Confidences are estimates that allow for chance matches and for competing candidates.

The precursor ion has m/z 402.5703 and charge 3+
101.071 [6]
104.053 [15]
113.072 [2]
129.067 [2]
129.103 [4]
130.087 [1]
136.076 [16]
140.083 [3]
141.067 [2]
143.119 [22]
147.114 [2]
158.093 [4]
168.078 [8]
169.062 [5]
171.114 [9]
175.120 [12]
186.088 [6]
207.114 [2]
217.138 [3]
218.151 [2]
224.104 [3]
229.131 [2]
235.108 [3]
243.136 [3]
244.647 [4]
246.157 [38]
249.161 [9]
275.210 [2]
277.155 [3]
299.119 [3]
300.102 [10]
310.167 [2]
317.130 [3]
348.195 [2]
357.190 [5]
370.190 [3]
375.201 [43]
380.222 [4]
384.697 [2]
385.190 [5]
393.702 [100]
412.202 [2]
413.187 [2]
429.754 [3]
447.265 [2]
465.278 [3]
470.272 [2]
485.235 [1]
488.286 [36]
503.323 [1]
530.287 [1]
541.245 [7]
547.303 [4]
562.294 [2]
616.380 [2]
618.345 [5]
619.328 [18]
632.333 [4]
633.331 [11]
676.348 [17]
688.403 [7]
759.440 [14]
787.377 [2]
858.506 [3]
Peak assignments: immonium Y 136.076, y7 759.440, a2 249.161, y6 688.403, immonium Q 101.071, y1-H2O 129.103, y7++ 380.222, b2 277.155, y8++ 429.754, y9++ 465.278, y8 858.506, y1 147.114, b3 348.195, b4 447.265, y2 275.210, b10++ 530.287, y4 503.323, y1-NH3 130.087
Peptide call: LYAVAGQEVKK
Estimated probability: 0.90
Theoretical neutral mass: 1204.6816 Da | Precursor mass error: +6.2 ppm | Residues the ladder does not order: L1-Y2, G6-Q7, E8-V9

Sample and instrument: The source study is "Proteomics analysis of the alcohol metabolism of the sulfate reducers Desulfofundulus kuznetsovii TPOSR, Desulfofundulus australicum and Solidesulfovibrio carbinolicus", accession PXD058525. Experimental condition: material: cells; genotype: wild type; treatment: electron donor: methanol; dose: 20 mM; medium: sulfate basal medium with cobalt and vitamin B12; time: mid-exponential phase. Digestion protease: trypsin. Recorded with HCD fragmentation (instrument: Orbitrap Exploris 480).